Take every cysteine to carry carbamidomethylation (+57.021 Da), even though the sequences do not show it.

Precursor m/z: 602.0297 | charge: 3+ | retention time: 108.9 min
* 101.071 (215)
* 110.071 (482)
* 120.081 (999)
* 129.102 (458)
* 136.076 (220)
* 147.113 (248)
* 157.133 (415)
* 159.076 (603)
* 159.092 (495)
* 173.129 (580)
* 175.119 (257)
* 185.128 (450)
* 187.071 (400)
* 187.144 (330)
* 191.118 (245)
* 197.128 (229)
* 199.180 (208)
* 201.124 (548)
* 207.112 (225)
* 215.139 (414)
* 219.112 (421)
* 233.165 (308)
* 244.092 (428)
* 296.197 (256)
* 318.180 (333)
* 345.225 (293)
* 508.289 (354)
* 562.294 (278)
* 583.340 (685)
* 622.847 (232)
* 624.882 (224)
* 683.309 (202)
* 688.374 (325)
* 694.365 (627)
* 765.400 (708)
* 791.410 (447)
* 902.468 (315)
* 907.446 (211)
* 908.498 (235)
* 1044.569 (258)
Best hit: VTILEPVKLEVPPELK
Assignment confidence: 90%
Modified residues: none
Formula: C85H146N18O24
Precursor mass error: -4.7 ppm
Intensity explained: 20%
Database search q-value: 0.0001
Assigned peaks: {"129.10": "y1-H2O", "147.11": "y1", "173.13": "a2", "201.12": "b2", "296.20": "b3-H2O", "583.34": "y5", "624.88": "y11++"}

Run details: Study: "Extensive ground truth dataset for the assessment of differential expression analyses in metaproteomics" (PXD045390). Enzymatic digestion was performed using trypsin. Acquisition details: instrument Orbitrap Exploris 480, fragmentation HCD.